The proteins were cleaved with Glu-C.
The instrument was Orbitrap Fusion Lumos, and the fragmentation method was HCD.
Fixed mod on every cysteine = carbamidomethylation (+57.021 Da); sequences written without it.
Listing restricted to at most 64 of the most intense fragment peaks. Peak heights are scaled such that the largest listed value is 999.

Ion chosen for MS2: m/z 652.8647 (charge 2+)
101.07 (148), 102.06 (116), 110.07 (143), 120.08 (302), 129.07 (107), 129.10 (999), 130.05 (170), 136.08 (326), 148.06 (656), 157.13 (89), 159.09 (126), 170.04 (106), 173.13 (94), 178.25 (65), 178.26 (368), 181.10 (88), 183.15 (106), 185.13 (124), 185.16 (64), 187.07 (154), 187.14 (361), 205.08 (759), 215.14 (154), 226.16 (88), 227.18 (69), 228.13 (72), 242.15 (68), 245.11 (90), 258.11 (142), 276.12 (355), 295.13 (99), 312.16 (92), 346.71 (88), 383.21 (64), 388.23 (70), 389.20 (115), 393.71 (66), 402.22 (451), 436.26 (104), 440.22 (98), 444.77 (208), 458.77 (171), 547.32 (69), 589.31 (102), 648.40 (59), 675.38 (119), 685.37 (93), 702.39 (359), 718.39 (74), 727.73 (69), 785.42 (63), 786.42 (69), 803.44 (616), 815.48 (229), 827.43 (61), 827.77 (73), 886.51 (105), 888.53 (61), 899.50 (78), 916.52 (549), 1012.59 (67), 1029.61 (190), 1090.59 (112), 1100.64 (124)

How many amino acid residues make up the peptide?
It contains 12 residues.

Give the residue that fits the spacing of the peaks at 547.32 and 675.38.
gap=128.06; residue=glutamine (Q); residue mass=128.06

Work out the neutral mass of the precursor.
The expression (m/z − 1.00728) × 2 evaluates to 1303.715 Da.

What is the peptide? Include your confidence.
TIKGFQQILAGE
Conf.: almost certain
Also possible: none

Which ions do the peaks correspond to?
- 101.07: imm. Q
- 102.06: imm. E
- 120.08: imm. F
- 129.07: internal AG
- 130.05: y1-H2O
- 148.06: y1
- 157.13: internal LA-CO
- 185.13: internal LA
- 187.07: y2-H2O
- 187.14: a2
- 205.08: y2
- 215.14: b2
- 227.18: internal IL
- 242.15: internal QI
- 258.11: y3-H2O
- 276.12: y3
- 389.20: y4
- 393.71: b7-NH3(2+)
- 402.22: b7(2+)
- 458.77: b8(2+)
- 547.32: b5
- 675.38: b6
- 785.42: b7-H2O
- 786.42: b7-NH3
- 803.44: b7
- 888.53: a8
- 899.50: b8-NH3
- 916.52: b8
- 1012.59: b9-NH3
- 1029.61: b9
- 1090.59: y10
- 1100.64: b10

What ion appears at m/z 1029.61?
Ion: b9. m/z: 1029.61. Corresponds to the first 9 residues (TIKGFQQIL), charge 1+.

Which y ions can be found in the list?
y1, y2, y3, y4 and y10.

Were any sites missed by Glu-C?
Count: 0.

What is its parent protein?
ATP synthase F(1) complex subunit beta, mitochondrial (ATP5F1B, P06576), residues 487 to 498.